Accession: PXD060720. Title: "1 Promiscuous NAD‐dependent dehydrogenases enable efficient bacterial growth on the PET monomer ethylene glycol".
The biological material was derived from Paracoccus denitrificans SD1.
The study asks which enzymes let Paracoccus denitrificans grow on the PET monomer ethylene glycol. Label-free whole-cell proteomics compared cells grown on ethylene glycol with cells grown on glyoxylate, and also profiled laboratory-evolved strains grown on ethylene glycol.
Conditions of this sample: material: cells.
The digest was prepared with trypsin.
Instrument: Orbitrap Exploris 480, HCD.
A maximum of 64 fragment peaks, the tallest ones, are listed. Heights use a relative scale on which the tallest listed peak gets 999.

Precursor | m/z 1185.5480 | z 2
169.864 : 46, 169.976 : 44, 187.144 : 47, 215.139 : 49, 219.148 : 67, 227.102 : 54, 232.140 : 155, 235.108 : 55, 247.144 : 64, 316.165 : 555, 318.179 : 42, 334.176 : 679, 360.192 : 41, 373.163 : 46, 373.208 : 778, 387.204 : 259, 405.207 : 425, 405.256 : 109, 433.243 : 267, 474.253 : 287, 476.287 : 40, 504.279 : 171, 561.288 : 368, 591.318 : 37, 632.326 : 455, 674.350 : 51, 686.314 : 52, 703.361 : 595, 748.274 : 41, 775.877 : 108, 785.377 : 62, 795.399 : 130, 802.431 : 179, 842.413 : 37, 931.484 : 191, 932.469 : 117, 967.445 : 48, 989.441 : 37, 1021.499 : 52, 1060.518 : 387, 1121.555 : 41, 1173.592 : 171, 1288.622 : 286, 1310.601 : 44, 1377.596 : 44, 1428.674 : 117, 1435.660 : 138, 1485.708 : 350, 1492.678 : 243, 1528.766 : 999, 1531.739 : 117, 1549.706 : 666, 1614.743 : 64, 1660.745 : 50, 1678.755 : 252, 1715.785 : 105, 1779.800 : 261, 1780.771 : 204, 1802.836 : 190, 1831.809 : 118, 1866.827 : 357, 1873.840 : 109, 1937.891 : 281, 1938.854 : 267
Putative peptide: VSFVASTEGGM[Oxidation]DIEEVAASTPEK
ID confidence: confident, 99%
PTMs: oxidation on M11 | Elemental formula: C100H160N24O40S | Theoretical neutral mass: 2369.0944 Da | Source protein: Succinate--CoA ligase [ADP-forming] subunit beta (sucC, A1AZH7) | Location: 131-153 | Species: Paracoccus denitrificans | Residues the ladder does not order: V1-F3, P21-K23
Fragment ions:
169.864 : 46 ?, 169.976 : 44 ?, 187.144 : 47 ?, 215.139 : 49 ?, 219.148 : 67 int(FV-CO), 227.102 : 54 int(PE), 232.140 : 155 ?, 235.108 : 55 int(SF), 247.144 : 64 int(FV), 316.165 : 555 b3-H2O+, 318.179 : 42 int(FVA), 334.176 : 679 b3+, 360.192 : 41 ?, 373.163 : 46 ?, 373.208 : 778 y3+, 387.204 : 259 ?, 405.207 : 425 ?, 405.256 : 109 ?, 433.243 : 267 b4+, 474.253 : 287 y4+, 476.287 : 40 a5+, 504.279 : 171 b5+, 561.288 : 368 y5+, 591.318 : 37 b6+, 632.326 : 455 y6+, 674.350 : 51 b7-H2O+, 686.314 : 52 ?, 703.361 : 595 y7+, 748.274 : 41 ?, 775.877 : 108 ?, 785.377 : 62 ?, 795.399 : 130 ?, 802.431 : 179 y8+, 842.413 : 37 ?, 931.484 : 191 y9+, 932.469 : 117 ?, 967.445 : 48 ?, 989.441 : 37 ?, 1021.499 : 52 ?, 1060.518 : 387 y10+, 1121.555 : 41 ?, 1173.592 : 171 y11+, 1288.622 : 286 y12+, 1310.601 : 44 b13+, 1377.596 : 44 ?, 1428.674 : 117 ?, 1435.660 : 138 y13+, 1485.708 : 350 y15-CH4SO+, 1492.678 : 243 y14+, 1528.766 : 999 ?, 1531.739 : 117 ?, 1549.706 : 666 y15+, 1614.743 : 64 y16-CH4SO+, 1660.745 : 50 y16-H2O+, 1678.755 : 252 y16+, 1715.785 : 105 ?, 1779.800 : 261 y17+, 1780.771 : 204 ?, 1802.836 : 190 y18-CH4SO+, 1831.809 : 118 ?, 1866.827 : 357 y18+, 1873.840 : 109 ?, 1937.891 : 281 y19+, 1938.854 : 267 ?